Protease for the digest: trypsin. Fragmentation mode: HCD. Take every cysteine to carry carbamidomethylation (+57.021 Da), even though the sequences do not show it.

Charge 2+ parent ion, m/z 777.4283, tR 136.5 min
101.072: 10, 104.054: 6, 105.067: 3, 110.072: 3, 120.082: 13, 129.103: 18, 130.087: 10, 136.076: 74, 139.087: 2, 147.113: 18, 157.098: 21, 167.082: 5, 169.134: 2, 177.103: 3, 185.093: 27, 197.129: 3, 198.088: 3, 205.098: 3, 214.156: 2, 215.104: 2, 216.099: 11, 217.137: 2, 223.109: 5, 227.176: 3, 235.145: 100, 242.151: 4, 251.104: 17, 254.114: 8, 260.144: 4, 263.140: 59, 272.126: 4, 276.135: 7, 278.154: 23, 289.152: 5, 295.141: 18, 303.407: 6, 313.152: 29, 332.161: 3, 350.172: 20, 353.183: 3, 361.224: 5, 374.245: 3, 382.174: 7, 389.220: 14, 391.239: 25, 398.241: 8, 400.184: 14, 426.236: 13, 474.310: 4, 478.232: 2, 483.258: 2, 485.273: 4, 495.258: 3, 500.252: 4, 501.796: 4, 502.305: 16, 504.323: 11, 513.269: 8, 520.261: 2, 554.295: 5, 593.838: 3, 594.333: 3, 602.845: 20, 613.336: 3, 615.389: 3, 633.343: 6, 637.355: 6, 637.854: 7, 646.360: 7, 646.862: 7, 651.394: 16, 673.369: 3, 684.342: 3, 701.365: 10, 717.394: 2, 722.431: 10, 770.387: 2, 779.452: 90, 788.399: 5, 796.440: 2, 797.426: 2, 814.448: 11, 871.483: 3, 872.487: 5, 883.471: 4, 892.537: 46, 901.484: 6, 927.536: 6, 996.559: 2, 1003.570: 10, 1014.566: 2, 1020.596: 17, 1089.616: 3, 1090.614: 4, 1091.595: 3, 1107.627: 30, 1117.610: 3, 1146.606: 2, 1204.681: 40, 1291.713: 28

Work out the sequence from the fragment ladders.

Precursor record: m/z 777.4283 | charge 2+ | neutral mass 1552.842 Da.

The y series is read from the C-terminus and starts from water plus a proton (19.018):
y1 147.113: +128.095 = K
y2 278.154: +131.041 = M
y3 391.239: +113.085 = L/I
y4 504.323: +113.084 = L/I
y5 651.394: +147.071 = F
y6 722.431: +71.037 = A
y7 779.452: +57.021 = G
y8 892.537: +113.085 = L/I
y9 1020.596: +128.059 = Q
y10 1107.627: +87.031 = S
y11 1204.681: +97.054 = P
y12 1291.713: +87.032 = S
Remaining mass between the last y ion and MH+: 262.14 = a mass that would fit V + Y

From a start of one proton (1.007), the b ions read from the N-terminal end:
b2 263.140: +262.133 = a mass that would fit V + Y
b3 350.172: +87.032 = S

Result: (262.133 Da)SPSQLGAFLLMK, incomplete where a mass is shown. Read L as L or I.

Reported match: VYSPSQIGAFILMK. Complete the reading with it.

Gap 262.133 -> VY (262.132)
Its calculated mass is 1552.832 Da, and the precursor gives 1552.842.

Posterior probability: 0.99
Fragment ions: immonium Q at 101.072, immonium M at 104.054, immonium F at 120.082, y(1)-H2O+ at 129.103, y(1)-NH3+ at 130.087, immonium Y at 136.076, y(1)+ at 147.113, int(SP-CO) at 157.098, int(SP-H2O) at 167.082, int(SP) at 185.093, int(SQ-H2O) at 198.088, int(QI-CO) at 214.156, int(SQ) at 216.099, int(YS-CO) at 223.109, int(IL) at 227.176, a(2)+ at 235.145, int(QI) at 242.151, int(YS) at 251.104, int(SPS-H2O) at 254.114, y(2)-H2O+ at 260.144, b(2)+ at 263.140, int(SPS) at 272.126, int(GAF) at 276.135, y(2)+ at 278.154, int(PSQ-H2O) at 295.141, int(PSQ) at 313.152, b(3)-H2O+ at 332.161, b(3)+ at 350.172, int(FIL) at 374.245, int(IGAF) at 389.220, y(3)+ at 391.239, int(SPSQ) at 400.184, int(PSQI) at 426.236, int(PSQIG) at 483.258, y(4)+ at 504.323, int(PSQIGA) at 554.295, y(11)-H2O++ at 593.838, y(11)-NH3++ at 594.333, y(11)++ at 602.845, y(12)-H2O++ at 637.355, y(12)-H2O++ isotope at 637.854, y(12)++ at 646.360, y(12)++ isotope at 646.862, y(5)+ at 651.394, y(6)+ at 722.431, y(7)+ at 779.452, y(8)+ at 892.537, y(9)-NH3+ at 1003.570, y(9)+ at 1020.596, y(10)-H2O+ at 1089.616, y(10)+ at 1107.627, y(11)+ at 1204.681, y(12)+ at 1291.713